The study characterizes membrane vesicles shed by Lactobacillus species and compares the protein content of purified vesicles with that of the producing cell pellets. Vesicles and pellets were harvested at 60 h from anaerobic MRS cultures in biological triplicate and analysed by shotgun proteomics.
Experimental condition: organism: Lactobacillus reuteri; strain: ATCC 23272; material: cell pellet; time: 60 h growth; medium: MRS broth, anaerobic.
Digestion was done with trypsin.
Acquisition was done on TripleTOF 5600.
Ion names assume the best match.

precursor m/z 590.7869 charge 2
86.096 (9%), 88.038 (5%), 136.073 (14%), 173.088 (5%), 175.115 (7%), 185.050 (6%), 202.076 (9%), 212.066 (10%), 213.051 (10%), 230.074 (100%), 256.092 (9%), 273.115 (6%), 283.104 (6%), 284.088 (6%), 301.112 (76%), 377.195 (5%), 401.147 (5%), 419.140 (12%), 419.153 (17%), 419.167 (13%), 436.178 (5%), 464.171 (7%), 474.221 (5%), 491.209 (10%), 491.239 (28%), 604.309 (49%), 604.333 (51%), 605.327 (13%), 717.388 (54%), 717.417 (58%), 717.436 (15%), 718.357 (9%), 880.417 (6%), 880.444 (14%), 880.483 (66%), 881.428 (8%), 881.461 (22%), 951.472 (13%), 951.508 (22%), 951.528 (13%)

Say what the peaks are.
175.115 = y1 +R; 377.195 = y3 +MA; 491.239 = y4 +N; 604.333 = y5 +I; 717.417 = y6 +L; 880.483 = y7 +Y; 951.508 = y8 +A; 230.074 = b2 +DN; 301.112 = b3 +A; 464.171 = b4 +Y; 474.221 = y4-NH3; 212.066 = b2-H2O; 213.051 = b2-NH3; 283.104 = b3-H2O; 284.088 = b3-NH3; 88.038 = a1; 202.076 = a2; 273.115 = a3; 436.178 = a4; 86.096 = immonium L/I; 136.073 = immonium Y; 605.327 = y5 isotope

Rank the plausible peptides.
DNAYLINMAR
Estimated confidence: almost certain, 99%

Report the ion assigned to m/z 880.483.
The signal at m/z 880.483 corresponds to y7, namely the last 7 residues (YLINMAR), charge 1+.